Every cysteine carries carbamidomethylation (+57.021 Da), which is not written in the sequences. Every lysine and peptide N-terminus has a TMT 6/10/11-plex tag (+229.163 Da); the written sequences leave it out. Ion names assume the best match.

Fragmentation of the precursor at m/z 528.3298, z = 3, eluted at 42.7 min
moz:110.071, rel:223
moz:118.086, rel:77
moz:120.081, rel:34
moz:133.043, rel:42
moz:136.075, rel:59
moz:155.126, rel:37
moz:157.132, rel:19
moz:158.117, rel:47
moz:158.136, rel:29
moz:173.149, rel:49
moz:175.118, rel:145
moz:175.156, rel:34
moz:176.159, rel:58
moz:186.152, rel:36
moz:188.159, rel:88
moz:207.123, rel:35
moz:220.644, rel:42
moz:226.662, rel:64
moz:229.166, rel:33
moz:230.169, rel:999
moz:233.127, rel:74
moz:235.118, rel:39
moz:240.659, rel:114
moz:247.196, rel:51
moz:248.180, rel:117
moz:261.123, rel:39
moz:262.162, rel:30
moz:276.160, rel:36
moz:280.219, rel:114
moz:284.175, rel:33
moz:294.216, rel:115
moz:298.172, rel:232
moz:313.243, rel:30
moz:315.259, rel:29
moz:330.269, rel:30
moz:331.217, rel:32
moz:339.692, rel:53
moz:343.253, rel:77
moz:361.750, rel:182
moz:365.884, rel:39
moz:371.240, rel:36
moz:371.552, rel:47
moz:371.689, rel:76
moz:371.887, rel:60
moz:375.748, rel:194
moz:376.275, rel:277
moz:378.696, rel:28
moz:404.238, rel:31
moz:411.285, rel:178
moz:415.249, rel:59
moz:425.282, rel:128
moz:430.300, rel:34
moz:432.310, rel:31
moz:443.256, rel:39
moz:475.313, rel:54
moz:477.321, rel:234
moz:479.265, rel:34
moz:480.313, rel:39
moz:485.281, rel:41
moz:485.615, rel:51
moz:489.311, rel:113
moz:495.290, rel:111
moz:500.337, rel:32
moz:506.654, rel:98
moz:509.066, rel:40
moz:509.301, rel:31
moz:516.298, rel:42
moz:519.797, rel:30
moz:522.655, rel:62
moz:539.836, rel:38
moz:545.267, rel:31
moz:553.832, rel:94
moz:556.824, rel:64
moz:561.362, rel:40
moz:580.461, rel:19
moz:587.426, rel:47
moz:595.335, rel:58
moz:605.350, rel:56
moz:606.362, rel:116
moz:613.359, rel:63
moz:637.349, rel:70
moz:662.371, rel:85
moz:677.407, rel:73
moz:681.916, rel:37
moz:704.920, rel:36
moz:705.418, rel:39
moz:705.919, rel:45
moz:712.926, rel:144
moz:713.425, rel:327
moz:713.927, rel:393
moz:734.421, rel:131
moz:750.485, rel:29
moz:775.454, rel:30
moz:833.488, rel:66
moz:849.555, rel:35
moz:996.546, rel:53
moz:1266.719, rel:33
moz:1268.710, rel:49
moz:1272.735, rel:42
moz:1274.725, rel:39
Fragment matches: [(136.08, "imm(Y)"), (230.17, "intact tag"), (294.22, "b1++"), (375.75, "b2++"), (376.28, "y1"), (425.28, "b3++"), (477.32, "y2"), (489.31, "b4++"), (522.66, "precursor-NH3+++"), (553.83, "b5++"), (587.43, "b1"), (606.36, "y3"), (734.42, "y4"), (750.49, "b2"), (833.49, "y5"), (849.56, "b3"), (996.55, "y6")]
Candidate: KYVQETK
How sure: 0.99
Other candidates: none close
Molecular formula: C64[13C]12H126N13[15N]3O19; Matched intensity: 33%; Bonds covered: 6 of 6; Measured neutral mass: 1581.968 Da; Stretches of unproven order: none

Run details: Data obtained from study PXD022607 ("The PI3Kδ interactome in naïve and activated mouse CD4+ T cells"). The biological source of the sample is Mus musculus. Recorded for this sample: material: CD4+ T cell blasts; extract: streptavidin affinity purification; mixed: p110δ-AviTag vs control pull-down, unstimulated vs TCR-stimulated. Peptides were produced with trypsin as the protease. The instrument was Q Exactive Plus, and the fragmentation method was HCD.